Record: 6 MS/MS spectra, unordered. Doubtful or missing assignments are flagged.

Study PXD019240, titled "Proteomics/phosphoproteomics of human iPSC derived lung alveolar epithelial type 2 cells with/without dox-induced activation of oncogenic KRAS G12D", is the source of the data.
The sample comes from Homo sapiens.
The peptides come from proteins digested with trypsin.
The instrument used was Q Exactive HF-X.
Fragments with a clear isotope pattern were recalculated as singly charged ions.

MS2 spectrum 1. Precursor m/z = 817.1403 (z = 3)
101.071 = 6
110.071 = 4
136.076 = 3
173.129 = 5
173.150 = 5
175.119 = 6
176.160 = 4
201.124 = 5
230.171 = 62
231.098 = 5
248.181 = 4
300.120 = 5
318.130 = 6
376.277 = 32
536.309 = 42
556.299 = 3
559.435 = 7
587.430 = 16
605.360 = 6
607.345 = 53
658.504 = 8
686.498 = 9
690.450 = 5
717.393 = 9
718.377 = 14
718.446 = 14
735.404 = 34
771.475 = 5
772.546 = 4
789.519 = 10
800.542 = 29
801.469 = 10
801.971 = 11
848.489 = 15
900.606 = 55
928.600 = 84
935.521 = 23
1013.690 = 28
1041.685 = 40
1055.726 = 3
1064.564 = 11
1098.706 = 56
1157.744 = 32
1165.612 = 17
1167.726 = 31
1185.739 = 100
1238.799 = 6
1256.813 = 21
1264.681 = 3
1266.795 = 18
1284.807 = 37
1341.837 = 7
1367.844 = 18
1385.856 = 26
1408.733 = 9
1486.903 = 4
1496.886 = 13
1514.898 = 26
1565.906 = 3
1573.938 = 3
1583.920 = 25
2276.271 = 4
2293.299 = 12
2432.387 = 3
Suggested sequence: [TMT6plex]-K[TMT6plex]VNQIGSVTESLQAC[Carbamidomethyl]K[TMT6plex] - 95%
Monoisotopic mass: 2448.3979 Da
Marked peaks: {"101.07": "Q immonium", "173.13": "internal-VT-CO", "201.12": "internal-VT", "230.17": "whole tag", "231.10": "internal-TE", "300.12": "internal-TES-H2O", "318.13": "internal-TES", "376.28": "y1+", "536.31": "y2+", "559.44": "a1+", "587.43": "b1+", "607.35": "y3+", "658.50": "a2+", "686.50": "b2+", "717.39": "y4-H2O+", "718.38": "y4-NH3+", "735.40": "y4+", "772.55": "a3+", "800.54": "b3+", "801.47": "b11++", "801.97": "b11++ M+1", "848.49": "y5+", "900.61": "a4+", "928.60": "b4+", "935.52": "y6+", "1013.69": "a5+", "1041.69": "b5+", "1064.56": "y7+", "1098.71": "b6+", "1157.74": "a7+", "1165.61": "y8+", "1167.73": "b7-H2O+", "1185.74": "b7+", "1256.81": "a8+", "1264.68": "y9+", "1266.80": "b8-H2O+", "1284.81": "b8+", "1367.84": "b9-H2O+", "1385.86": "b9+", "1408.73": "y11+", "1486.90": "a10+", "1496.89": "b10-H2O+", "1514.90": "b10+", "1583.92": "b11-H2O+"}

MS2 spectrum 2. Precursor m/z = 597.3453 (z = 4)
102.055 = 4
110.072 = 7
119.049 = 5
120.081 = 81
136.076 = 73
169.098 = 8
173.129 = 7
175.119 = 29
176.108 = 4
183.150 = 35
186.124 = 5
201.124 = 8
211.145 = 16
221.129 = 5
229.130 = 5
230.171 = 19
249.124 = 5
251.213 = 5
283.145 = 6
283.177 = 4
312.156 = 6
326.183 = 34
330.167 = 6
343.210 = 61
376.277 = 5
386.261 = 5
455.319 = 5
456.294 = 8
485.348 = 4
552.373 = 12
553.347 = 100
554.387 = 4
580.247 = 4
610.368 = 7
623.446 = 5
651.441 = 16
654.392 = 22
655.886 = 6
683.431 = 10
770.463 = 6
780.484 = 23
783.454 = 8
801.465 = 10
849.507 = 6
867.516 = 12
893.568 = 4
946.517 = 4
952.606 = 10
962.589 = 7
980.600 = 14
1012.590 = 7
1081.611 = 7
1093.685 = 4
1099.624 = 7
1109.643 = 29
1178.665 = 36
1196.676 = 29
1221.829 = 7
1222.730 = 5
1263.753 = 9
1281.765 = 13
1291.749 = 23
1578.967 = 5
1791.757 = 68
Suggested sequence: LPPK[TMT6plex]VESLESLYFTPIPAR - 99%
Monoisotopic mass: 2385.3511 Da
Marked peaks: {"102.06": "E immonium", "120.08": "F immonium", "136.08": "Y immonium", "169.10": "internal-PA", "173.13": "internal-SL-CO", "175.12": "y1+", "183.15": "a2+", "201.12": "internal-SL", "211.15": "b2+", "221.13": "internal-FT-CO", "229.13": "y2-NH3+", "230.17": "whole tag", "249.12": "internal-FT", "312.16": "internal-ESL-H2O", "326.18": "y3-NH3+", "330.17": "internal-ESL", "343.21": "y3+", "455.32": "internal-PK[TMT6plex]", "456.29": "y4+", "552.37": "internal-PPK[TMT6plex]", "553.35": "y5+", "554.39": "internal-PK[TMT6plex]V", "651.44": "internal-PPK[TMT6plex]V", "654.39": "y6+", "683.43": "internal-PK[TMT6plex]VE", "770.46": "internal-PK[TMT6plex]VES", "780.48": "internal-PPK[TMT6plex]VE", "783.45": "y7-H2O+", "801.47": "y7+", "867.52": "internal-PPK[TMT6plex]VES", "893.57": "b6+", "946.52": "y8-H2O+", "952.61": "a7+", "962.59": "b7-H2O+", "980.60": "b7+", "1093.69": "b8+", "1222.73": "b9+", "1291.75": "b10-H2O+"}

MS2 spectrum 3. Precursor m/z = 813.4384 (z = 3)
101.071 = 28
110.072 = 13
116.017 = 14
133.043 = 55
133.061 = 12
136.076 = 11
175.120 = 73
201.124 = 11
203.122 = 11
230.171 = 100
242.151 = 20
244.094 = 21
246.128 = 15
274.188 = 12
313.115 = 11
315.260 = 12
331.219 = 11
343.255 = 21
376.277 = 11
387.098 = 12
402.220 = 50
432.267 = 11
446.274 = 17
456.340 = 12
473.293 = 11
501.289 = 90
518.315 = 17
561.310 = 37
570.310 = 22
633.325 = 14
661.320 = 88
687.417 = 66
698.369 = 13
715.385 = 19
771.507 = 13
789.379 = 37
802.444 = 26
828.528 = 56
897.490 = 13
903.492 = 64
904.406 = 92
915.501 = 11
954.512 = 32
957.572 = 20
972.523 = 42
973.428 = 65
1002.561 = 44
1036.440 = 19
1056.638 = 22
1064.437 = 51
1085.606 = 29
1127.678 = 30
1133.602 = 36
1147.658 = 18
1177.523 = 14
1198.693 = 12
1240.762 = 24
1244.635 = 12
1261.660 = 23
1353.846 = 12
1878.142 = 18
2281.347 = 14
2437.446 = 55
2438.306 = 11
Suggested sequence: no reliable match

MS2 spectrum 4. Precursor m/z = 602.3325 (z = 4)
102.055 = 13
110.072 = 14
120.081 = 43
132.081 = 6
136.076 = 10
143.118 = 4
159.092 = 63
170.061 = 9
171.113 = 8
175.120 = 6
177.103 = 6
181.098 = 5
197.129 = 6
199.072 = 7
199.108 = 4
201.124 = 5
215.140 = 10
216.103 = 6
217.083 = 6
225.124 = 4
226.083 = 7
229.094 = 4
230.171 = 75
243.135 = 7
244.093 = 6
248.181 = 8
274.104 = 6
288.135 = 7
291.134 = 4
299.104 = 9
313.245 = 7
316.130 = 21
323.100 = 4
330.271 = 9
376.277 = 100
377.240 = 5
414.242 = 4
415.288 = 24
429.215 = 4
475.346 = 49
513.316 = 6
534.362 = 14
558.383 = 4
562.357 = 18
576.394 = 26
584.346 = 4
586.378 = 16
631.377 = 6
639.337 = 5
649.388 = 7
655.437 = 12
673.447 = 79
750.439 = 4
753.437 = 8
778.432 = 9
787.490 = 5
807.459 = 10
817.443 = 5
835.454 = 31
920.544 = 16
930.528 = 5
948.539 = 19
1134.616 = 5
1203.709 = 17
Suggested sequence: K[TMT6plex]GFSEGLWEIENNPTVK[TMT6plex] - 95%
Monoisotopic mass: 2405.2997 Da
Marked peaks: {"102.06": "E immonium", "120.08": "F immonium", "143.12": "internal-GL-CO", "159.09": "W immonium", "171.11": "internal-GL", "181.10": "internal-PT-H2O", "199.07": "internal-SE-H2O", "199.11": "internal-PT", "201.12": "internal-TV", "215.14": "internal-EI-CO", "217.08": "internal-SE", "225.12": "internal-EI-H2O", "226.08": "internal-EN-H2O", "229.09": "internal-NN", "230.17": "whole tag", "243.14": "internal-EI", "244.09": "internal-EN", "274.10": "internal-SEG", "288.14": "internal-WE-CO", "316.13": "internal-WE", "330.27": "a1+", "376.28": "y1+", "415.29": "b2+", "429.22": "internal-LWE", "475.35": "y2+", "534.36": "a3+", "558.38": "y3-H2O+", "562.36": "b3+", "576.39": "y3+", "631.38": "b4-H2O+", "649.39": "b4+", "655.44": "y4-H2O+", "673.45": "y4+", "750.44": "a5+", "778.43": "b5+", "787.49": "y5+", "807.46": "a6+", "817.44": "b6-H2O+", "835.45": "b6+", "920.54": "a7+", "930.53": "b7-H2O+", "948.54": "b7+", "1134.62": "b8+"}

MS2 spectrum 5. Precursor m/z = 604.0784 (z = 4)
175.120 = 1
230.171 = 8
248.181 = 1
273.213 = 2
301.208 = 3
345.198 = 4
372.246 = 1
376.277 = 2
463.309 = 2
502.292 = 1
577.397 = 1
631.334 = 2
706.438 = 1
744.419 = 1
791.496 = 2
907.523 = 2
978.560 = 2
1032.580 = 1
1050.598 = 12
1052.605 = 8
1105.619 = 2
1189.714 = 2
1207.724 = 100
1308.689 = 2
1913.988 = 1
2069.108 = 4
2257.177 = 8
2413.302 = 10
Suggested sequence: [TMT6plex]-N[Deamidated]AEQYK[TMT6plex]DQADK[TMT6plex]ASTR - 75%
Marked peaks: {"175.12": "y1+", "230.17": "whole tag", "345.20": "b1+", "791.50": "y5+", "1105.62": "y8+", "1308.69": "b7+", "2069.11": "y14+", "2413.30": "prec+"}

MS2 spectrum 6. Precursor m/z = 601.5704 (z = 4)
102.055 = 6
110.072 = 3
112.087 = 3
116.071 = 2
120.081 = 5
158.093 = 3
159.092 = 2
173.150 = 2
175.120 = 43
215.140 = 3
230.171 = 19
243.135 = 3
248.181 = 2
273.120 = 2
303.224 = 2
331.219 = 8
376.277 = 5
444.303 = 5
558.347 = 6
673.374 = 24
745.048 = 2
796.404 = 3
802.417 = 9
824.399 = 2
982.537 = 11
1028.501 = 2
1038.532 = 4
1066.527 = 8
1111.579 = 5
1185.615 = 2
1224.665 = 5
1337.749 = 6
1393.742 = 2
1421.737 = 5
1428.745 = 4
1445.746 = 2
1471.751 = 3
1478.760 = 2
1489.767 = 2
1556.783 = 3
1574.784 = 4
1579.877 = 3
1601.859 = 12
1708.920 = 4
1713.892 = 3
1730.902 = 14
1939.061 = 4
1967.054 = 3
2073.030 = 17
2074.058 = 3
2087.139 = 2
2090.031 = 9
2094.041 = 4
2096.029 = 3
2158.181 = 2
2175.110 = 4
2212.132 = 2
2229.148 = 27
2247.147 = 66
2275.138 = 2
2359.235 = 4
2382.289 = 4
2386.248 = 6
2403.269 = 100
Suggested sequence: [TMT6plex]-TLNDELEIIEGMK[TMT6plex]FDR, carrying a sodium ion in place of a proton (+21.982 Da) at an undetermined site - 90%
Marked peaks: {"102.06": "E immonium", "112.09": "R-NH3 immonium", "120.08": "F immonium", "158.09": "y1-NH3+", "175.12": "y1+", "215.14": "internal-EL-CO", "230.17": "whole tag", "243.14": "internal-EL", "273.12": "y2-NH3+", "303.22": "a1+", "331.22": "b1+", "444.30": "b2+", "558.35": "b3+", "673.37": "b4+", "802.42": "b5+", "982.54": "y6+", "1038.53": "a7+", "1066.53": "b7+", "1111.58": "y7+", "1224.67": "y8+", "1337.75": "y9+", "1393.74": "a10+", "1421.74": "b10+", "1471.75": "y10-NH3+", "1478.76": "b11+", "1601.86": "y11+", "1730.90": "y12+", "1939.06": "a13+", "1967.05": "b13+", "2212.13": "b15-NH3+", "2229.15": "b15+", "2403.27": "prec+"}